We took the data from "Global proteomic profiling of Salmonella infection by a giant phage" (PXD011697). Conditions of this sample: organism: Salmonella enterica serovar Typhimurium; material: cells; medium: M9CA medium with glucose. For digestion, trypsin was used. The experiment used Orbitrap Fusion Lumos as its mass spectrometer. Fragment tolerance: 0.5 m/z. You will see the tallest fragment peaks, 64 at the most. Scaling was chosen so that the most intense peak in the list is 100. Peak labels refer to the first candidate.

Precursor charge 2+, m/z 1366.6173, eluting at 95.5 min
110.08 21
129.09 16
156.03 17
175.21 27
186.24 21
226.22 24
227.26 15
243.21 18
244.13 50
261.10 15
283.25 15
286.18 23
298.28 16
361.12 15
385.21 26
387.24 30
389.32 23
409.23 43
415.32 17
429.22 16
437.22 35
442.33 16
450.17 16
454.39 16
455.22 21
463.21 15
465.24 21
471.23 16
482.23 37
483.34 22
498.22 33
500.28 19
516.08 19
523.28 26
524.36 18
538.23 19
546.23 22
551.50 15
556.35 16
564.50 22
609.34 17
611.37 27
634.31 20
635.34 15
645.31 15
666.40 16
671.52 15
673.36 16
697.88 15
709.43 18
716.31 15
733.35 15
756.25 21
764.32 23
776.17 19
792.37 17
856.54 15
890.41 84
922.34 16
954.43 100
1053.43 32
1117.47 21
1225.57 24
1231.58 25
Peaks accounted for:
175.21 y1
409.23 y3
538.23 y4
609.34 y5
756.25 y6
954.43 y8
1117.47 y9
1231.58 y10
286.18 b4
387.24 b5
500.28 b6
792.37 b8
482.23 b6-H2O
611.37 b7-H2O
922.34 b9-NH3
764.32 a8
1225.57 a12
ID: GGGNTIEYFVNTTFNYPTM[Oxidation]AEAYR
Chance of being right: 99%
Other contenders: none
PTMs: oxidation on M19
Chemical formula: C122H174N30O40S
Theoretical neutral mass: 2731.2224 Da
Precursor mass error: -0.9 ppm
Matched intensity: 33%
Cleavages seen: 12 of 23
Neutral mass: 2731.220 Da